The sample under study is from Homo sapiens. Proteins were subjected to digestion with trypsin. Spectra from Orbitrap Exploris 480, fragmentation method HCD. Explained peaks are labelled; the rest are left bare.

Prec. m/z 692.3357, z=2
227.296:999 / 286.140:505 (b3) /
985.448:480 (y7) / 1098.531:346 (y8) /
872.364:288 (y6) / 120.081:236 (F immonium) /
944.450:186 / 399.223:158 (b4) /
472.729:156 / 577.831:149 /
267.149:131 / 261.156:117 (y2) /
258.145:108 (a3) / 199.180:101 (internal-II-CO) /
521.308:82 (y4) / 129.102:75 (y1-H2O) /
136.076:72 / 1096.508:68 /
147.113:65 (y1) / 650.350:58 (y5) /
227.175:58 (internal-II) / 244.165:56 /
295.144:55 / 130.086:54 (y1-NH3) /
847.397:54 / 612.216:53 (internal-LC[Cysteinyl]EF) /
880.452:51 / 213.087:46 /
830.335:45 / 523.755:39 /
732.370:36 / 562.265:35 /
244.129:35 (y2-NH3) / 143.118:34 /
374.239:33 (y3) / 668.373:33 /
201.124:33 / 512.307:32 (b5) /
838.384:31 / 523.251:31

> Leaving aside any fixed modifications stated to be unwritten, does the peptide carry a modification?
Affirmative: cysteinylation on C6.

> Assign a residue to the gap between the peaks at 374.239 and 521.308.
The spacing comes out at 147.069. That corresponds to phenylalanine (F), residue mass 147.068.

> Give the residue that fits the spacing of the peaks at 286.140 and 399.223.
The interval measures 113.083 and matches leucine or isoleucine (L/I), residue mass 113.084.

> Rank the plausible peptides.
DGIILC[Cysteinyl]EFINK (0.90)

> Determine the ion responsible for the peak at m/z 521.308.
Identity of m/z 521.308: y4 - the last 4 residues (FINK), charge 1+.

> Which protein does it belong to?
Calponin-1 (CNN1, P51911), residues 56 to 66.

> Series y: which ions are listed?
y1, y2, y3, y4, y5, y6, y7 and y8.